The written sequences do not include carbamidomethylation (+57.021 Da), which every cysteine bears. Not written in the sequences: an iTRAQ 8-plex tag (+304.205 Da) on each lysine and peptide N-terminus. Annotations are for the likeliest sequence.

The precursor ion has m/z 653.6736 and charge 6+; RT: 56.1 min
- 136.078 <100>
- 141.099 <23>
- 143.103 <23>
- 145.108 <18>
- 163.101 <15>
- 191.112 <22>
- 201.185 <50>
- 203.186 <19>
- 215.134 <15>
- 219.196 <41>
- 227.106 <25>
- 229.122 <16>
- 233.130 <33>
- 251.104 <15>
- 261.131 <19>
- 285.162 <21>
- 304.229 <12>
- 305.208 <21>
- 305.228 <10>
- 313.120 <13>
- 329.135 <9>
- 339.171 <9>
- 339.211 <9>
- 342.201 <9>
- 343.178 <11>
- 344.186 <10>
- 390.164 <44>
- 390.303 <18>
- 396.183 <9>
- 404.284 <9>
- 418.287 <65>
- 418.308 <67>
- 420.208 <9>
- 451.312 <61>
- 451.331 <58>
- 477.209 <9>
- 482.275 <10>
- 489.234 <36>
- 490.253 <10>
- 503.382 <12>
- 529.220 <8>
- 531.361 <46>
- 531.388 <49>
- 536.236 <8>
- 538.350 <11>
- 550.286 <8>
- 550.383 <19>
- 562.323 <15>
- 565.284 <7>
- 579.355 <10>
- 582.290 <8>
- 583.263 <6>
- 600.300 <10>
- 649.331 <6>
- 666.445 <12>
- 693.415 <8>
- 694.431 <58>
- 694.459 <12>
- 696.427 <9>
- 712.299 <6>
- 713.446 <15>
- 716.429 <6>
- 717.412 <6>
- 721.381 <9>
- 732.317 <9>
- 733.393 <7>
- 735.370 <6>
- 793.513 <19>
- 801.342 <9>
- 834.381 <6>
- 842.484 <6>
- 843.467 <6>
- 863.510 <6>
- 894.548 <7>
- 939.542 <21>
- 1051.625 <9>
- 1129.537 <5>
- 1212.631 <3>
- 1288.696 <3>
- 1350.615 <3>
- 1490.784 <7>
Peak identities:
451.312  y1+
550.383  y2+
713.446  y3+
842.484  y4+
939.542  y5+
565.284  y28^6
418.287  b1+
531.388  b2+
694.431  b3+
793.513  b4+
894.548  b5+
1288.696  b9+
1490.784  b11+
696.427  y3-NH3+
390.303  a1+
503.382  a2+
666.445  a3+
342.201  internal VEL
390.164  internal PYE
489.234  internal DIPY
136.078  Y immonium
Peptide call: LLYVTSSYGSDIPYEVSSSVELNGLPEYVK [0.90]
Mass error: -13.1 ppm
Share of listed intensity explained: 39%
Protein match: Agglutinin (Ahy_B09g099017, A0A444XSM6)
Protein positions: 218-247
Species: Arachis hypogaea
Residues whose order the peaks leave open: S6-G9, S10-D11, I12-L25

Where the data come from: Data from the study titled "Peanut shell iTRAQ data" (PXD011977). Sample species: Arachis hypogaea. Sample conditions: run type: fraction series; material: shell; extract: high-pH reversed-phase peptide fraction; itraq channels: mixed treatment conditions. Protein cleavage by trypsin. Note that the instrument was TripleTOF 5600.